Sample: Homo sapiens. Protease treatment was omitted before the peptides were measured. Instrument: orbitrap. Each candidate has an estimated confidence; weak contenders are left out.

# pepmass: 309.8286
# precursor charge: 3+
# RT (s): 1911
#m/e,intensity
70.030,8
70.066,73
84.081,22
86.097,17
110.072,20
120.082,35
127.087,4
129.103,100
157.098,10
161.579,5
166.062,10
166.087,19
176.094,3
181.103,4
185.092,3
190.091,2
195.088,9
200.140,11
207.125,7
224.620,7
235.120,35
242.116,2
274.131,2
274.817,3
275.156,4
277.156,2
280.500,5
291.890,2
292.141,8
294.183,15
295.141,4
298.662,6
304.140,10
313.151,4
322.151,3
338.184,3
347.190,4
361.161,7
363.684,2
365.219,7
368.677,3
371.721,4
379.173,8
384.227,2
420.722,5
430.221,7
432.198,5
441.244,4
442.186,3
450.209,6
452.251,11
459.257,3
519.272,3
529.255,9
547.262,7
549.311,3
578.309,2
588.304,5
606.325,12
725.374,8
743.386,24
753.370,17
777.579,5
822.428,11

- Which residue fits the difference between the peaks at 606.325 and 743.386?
  For a gap of 137.061, the match is histidine (H), with residue mass 137.059.

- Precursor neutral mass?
  926.464 Da, which is the difference m/z − 1.00728 multiplied by 3.

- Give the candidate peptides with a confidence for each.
  1) SPHGPSAKF	almost certain

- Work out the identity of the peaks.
  70.066 immonium P | 120.082 immonium F | 235.120 PH internal | 743.386 y7 | 84.081 immonium K-NH3 | 110.072 immonium H | 166.087 y1 | 294.183 y2 | 606.325 y6 | 200.140 AK internal | 822.428 y8-H2O | 452.251 y4 | 304.140 b3-H2O | 157.098 a2 | 195.088 HG internal | 379.173 b4 | 725.374 y7-H2O | 292.141 PHG internal | 361.161 b4-H2O | 547.262 PHGPSA internal | 365.219 y3 | 207.125 PH-CO internal | 420.722 y8^2 | 161.579 b3^2 | 313.151 GPSA internal | 275.156 y5^2 | 185.092 b2 | 322.151 b3 | 190.091 b4^2 | 363.684 y7-NH3^2 | 242.116 GPS internal | 277.156 y2-NH3 | 384.227 PSAK internal

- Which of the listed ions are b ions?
  b2, b3 and b4.